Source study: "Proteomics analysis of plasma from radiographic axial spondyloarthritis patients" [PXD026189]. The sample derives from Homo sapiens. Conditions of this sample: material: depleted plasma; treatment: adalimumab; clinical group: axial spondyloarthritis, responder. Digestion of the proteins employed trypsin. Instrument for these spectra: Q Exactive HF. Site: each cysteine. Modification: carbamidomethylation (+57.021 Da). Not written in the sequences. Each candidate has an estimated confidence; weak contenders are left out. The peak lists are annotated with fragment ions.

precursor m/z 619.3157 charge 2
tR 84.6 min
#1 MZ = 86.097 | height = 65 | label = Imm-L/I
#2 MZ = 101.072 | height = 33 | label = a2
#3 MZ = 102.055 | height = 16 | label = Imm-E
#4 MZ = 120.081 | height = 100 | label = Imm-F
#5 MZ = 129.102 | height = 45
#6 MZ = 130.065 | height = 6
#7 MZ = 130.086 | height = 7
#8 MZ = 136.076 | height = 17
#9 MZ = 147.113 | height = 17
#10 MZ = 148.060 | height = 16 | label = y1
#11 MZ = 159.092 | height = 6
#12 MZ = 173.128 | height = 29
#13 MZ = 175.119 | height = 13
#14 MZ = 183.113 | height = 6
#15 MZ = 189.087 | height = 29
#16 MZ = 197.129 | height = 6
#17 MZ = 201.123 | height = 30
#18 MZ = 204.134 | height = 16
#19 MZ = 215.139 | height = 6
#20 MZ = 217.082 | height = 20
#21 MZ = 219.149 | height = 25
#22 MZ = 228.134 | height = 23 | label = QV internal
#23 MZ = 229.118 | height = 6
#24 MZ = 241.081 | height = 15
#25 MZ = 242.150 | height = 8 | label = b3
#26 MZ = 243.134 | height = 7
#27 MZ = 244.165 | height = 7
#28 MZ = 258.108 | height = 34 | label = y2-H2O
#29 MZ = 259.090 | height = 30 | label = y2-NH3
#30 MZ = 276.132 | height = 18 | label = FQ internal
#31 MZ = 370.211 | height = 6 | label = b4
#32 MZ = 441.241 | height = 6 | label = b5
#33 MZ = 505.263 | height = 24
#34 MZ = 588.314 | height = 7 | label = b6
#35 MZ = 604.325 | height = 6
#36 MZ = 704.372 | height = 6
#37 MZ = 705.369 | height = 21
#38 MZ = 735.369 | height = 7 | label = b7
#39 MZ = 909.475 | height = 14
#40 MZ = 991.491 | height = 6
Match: AGLQAFFQVQE, probability 99%
Modified residues: none; Calculated mass: 1236.6139 Da; Intensity explained: 49%; Protein match: Ceruloplasmin (CP, P00450); Position in protein: 346-356; Species: Homo sapiens; Measured neutral mass: 1236.617 Da; Peptide ends: one end was not made by the enzyme; Order taken from the database: A1-L3, Q8-Q10